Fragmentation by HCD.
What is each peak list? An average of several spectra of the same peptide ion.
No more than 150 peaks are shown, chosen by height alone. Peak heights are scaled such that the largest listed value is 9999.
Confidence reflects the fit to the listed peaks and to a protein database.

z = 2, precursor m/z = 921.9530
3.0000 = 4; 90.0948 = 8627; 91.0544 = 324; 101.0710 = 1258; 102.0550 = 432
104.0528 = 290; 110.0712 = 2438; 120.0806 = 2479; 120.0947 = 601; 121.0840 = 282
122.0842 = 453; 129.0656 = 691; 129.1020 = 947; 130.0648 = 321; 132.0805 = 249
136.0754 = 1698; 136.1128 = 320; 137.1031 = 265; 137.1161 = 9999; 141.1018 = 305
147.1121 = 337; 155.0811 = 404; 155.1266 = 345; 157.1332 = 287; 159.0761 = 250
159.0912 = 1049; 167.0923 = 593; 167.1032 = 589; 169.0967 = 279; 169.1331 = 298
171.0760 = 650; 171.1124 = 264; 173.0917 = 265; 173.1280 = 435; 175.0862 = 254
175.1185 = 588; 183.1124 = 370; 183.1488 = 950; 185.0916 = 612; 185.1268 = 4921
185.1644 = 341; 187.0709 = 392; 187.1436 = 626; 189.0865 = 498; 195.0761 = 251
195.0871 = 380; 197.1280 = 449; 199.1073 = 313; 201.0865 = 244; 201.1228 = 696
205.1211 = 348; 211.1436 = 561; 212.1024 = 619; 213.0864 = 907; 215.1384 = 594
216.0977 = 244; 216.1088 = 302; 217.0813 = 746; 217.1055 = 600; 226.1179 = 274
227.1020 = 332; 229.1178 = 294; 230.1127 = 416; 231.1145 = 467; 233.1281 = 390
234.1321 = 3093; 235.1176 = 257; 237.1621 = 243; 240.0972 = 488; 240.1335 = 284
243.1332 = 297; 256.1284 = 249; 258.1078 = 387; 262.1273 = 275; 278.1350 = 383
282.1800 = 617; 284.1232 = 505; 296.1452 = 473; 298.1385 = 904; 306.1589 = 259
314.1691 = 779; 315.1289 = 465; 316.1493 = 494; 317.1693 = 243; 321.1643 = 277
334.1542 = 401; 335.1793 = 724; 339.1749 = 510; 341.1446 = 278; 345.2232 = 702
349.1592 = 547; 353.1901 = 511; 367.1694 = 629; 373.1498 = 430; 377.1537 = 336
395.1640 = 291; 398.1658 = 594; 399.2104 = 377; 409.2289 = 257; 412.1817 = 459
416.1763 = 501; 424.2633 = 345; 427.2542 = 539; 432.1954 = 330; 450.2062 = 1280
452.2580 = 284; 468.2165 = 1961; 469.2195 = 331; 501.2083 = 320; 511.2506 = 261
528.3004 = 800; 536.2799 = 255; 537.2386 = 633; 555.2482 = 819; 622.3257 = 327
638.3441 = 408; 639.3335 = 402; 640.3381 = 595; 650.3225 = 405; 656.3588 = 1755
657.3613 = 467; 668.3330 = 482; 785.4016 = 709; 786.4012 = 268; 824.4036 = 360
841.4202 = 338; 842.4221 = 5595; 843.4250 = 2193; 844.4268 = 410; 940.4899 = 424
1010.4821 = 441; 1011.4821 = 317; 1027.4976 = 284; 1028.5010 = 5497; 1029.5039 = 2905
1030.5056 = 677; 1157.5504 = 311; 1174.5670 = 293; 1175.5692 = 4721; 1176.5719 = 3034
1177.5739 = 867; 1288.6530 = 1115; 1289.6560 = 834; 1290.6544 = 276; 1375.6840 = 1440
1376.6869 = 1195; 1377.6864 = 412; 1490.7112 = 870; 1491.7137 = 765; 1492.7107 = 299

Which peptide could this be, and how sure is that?
- TDK(+8.01)DSLFWGEQTIER(+10.01) (near certain)

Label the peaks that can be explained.
| m/z | ion |
|---|---|
| 101.0710 | imm. Q |
| 102.0550 | imm. E |
| 120.0806 | imm. F |
| 121.0840 | imm. F isotope |
| 159.0761 | int. GE-CO |
| 159.0912 | imm. W |
| 173.1280 | int. SL-CO |
| 183.1124 | int. SL-H2O |
| 185.1268 | y1+ |
| 187.0709 | int. GE |
| 187.1436 | int. TI-CO |
| 189.0865 | a2+ |
| 197.1280 | int. TI-H2O |
| 201.1228 | int. SL |
| 212.1024 | int. QT-H2O |
| 215.1384 | int. TI |
| 217.0813 | b2+ |
| 230.1127 | int. QT |
| 240.0972 | int. EQ-H2O |
| 243.1332 | int. IE |
| 258.1078 | int. EQ |
| 298.1385 | int. DSL-H2O |
| 306.1589 | int. FW-CO |
| 314.1691 | y2+ |
| 315.1289 | int. GEQ |
| 316.1493 | int. DSL |
| 321.1643 | int. K(+8.01)DS-H2O |
| 334.1542 | int. FW |
| 335.1793 | b3-H2O+ |
| 339.1749 | int. K(+8.01)DS |
| 353.1901 | b3+ |
| 367.1694 | int. DK(+8.01)D |
| 373.1498 | int. WGE |
| 416.1763 | int. GEQT |
| 427.2542 | y3+ |
| 450.2062 | b4-H2O+ |
| 452.2580 | int. K(+8.01)DSL |
| 468.2165 | b4+ |
| 469.2195 | b4+ isotope |
| 501.2083 | int. WGEQ |
| 528.3004 | y4+ |
| 537.2386 | b5-H2O+ |
| 555.2482 | b5+ |
| 638.3441 | y5-H2O+ |
| 639.3335 | y5-NH3+ |
| 640.3381 | a6+ |
| 650.3225 | b6-H2O+ |
| 656.3588 | y5+ |
| 657.3613 | y5+ isotope |
| 668.3330 | b6+ |
| 785.4016 | y6+ |
| 786.4012 | y6+ isotope |
| 824.4036 | y7-H2O+ |
| 842.4221 | y7+ |
| 843.4250 | y7+ isotope |
| 844.4268 | y7+ 2nd isotope |
| 1010.4821 | y8-H2O+ |
| 1011.4821 | y8-H2O+ isotope |
| 1028.5010 | y8+ |
| 1029.5039 | y8+ isotope |
| 1030.5056 | y8+ 2nd isotope |
| 1157.5504 | y9-H2O+ |
| 1175.5692 | y9+ |
| 1176.5719 | y9+ isotope |
| 1177.5739 | y9+ 2nd isotope |
| 1288.6530 | y10+ |
| 1289.6560 | y10+ isotope |
| 1290.6544 | y10+ 2nd isotope |
| 1375.6840 | y11+ |
| 1376.6869 | y11+ isotope |
| 1377.6864 | y11+ 2nd isotope |
| 1490.7112 | y12+ |
| 1491.7137 | y12+ isotope |
| 1492.7107 | y12+ 2nd isotope |

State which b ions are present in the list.
b2, b3, b4, b5 and b6.

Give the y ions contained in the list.
y1, y2, y3, y4, y5, y6, y7, y8, y9, y10, y11 and y12.